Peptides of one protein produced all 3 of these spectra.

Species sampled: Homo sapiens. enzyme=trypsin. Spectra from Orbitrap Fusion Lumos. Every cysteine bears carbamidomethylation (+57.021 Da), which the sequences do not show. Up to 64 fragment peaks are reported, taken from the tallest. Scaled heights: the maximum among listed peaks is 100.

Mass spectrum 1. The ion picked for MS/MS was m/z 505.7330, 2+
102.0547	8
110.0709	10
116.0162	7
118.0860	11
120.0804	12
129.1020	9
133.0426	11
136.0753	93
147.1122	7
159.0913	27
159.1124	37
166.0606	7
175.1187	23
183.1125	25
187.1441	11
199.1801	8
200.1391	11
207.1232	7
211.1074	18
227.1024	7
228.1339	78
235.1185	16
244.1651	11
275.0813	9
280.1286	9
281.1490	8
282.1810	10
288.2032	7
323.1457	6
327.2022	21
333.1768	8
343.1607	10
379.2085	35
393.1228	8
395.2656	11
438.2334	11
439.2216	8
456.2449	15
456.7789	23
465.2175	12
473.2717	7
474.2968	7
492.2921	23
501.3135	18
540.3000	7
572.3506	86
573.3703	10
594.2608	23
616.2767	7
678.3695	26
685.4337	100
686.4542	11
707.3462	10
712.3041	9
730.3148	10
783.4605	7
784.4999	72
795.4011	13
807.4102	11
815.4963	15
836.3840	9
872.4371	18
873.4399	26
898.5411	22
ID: QVDLCNYV
How sure: 0.99
Identified fragments: 118.0860 is y1 | 281.1490 is y2 | 228.1339 is b2 | 343.1607 is b3 | 456.2449 is b4 | 616.2767 is b5 | 730.3148 is b6 | 211.1074 is b2-NH3 | 438.2334 is b4-H2O | 439.2216 is b4-NH3 | 712.3041 is b6-H2O | 200.1391 is a2 | 133.0426 is C(cam) immonium | 136.0753 is Y immonium

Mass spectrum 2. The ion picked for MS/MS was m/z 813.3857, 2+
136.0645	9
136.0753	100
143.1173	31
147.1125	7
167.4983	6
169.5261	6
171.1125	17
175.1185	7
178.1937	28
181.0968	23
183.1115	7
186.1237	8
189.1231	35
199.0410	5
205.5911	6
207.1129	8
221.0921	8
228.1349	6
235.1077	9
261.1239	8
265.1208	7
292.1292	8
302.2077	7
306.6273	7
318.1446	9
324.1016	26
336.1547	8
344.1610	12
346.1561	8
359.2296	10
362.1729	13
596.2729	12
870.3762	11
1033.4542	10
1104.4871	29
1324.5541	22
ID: YCGKPYTYAYGLGL
How sure: 0.99
Identified fragments: 189.1231 is y2 | 302.2077 is y3 | 359.2296 is y4 | 324.1016 is b2 | 870.3762 is b7 | 1033.4542 is b8 | 1104.4871 is b9 | 1324.5541 is b11 | 171.1125 is y2-H2O | 186.1237 is internal GK | 207.1129 is internal YA-CO | 221.0921 is internal YG | 228.1349 is internal GLG | 235.1077 is internal YA | 261.1239 is internal PY | 265.1208 is internal YT | 292.1292 is internal AYG | 318.1446 is internal TYA-H2O | 336.1547 is internal TYA | 344.1610 is internal PYT-H2O | 346.1561 is internal CGK | 362.1729 is internal PYT | 596.2729 is internal PYTYA | 136.0753 is Y immonium

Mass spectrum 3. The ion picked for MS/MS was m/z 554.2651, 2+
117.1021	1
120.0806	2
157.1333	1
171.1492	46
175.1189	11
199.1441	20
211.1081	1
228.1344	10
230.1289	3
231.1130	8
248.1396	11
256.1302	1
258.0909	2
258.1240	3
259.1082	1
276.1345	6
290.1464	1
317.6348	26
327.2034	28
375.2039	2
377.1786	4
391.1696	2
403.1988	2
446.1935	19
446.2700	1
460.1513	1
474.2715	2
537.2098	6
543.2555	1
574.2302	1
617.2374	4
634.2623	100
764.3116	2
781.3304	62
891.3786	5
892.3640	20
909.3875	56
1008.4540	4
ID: VVQFPCSDR
How sure: 0.99
Identified fragments: 175.1189 is y1 | 290.1464 is y2 | 377.1786 is y3 | 537.2098 is y4 | 634.2623 is y5 | 317.6348 is y5 2+ | 781.3304 is y6 | 391.1696 is y6 2+ | 909.3875 is y7 | 1008.4540 is y8 | 199.1441 is b2 | 327.2034 is b3 | 474.2715 is b4 | 617.2374 is y5-NH3 | 764.3116 is y6-NH3 | 891.3786 is y7-H2O | 892.3640 is y7-NH3 | 446.1935 is y7-H2O 2+ | 171.1492 is a2 | 228.1344 is internal VQ | 248.1396 is internal QF-CO | 258.0909 is internal PC | 276.1345 is internal QF | 375.2039 is internal VQF | 460.1513 is internal PCSD | 120.0806 is F immonium

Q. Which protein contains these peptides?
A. Retinoid isomerohydrolase (RPE65, Q16518).

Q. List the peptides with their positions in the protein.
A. QVDLCNYV (165-172), VVQFPCSDR (226-234), YCGKPYTYAYGLGL (426-439).

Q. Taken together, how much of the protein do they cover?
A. The peptides include 31 of the 533 residues of the protein (6%).